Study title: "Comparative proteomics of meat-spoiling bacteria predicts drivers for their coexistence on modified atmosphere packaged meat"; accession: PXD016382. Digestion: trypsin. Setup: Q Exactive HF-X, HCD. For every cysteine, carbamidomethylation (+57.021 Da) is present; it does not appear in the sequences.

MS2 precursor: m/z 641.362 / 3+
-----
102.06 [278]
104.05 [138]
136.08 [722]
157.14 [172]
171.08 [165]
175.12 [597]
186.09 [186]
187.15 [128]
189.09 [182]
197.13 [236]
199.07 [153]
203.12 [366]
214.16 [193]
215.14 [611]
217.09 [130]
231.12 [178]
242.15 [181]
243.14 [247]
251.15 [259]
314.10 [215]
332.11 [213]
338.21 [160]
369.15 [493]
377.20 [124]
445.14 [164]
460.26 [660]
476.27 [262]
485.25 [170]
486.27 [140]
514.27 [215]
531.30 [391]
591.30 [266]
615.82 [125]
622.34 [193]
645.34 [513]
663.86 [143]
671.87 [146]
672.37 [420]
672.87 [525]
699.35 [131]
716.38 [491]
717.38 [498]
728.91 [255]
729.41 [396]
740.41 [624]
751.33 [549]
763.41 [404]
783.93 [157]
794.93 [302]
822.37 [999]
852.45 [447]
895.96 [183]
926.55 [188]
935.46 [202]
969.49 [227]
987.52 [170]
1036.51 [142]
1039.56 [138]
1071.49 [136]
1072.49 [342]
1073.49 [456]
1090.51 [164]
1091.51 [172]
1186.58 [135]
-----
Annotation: 102.06 a1; 215.14 a2; 243.14 b2; 338.21 b3-H2O; 740.41 y13++; 783.93 y14++; 926.55 y7
First choice: EILSPGANDVWVIQRPK
Match confidence: good
Modified residues: none
Bond coverage: 4 of 16
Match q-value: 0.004
Neutral mass: 1921.064 Da
Order not fixed by the main ion series: E1-I2, P5-V10, W11-K17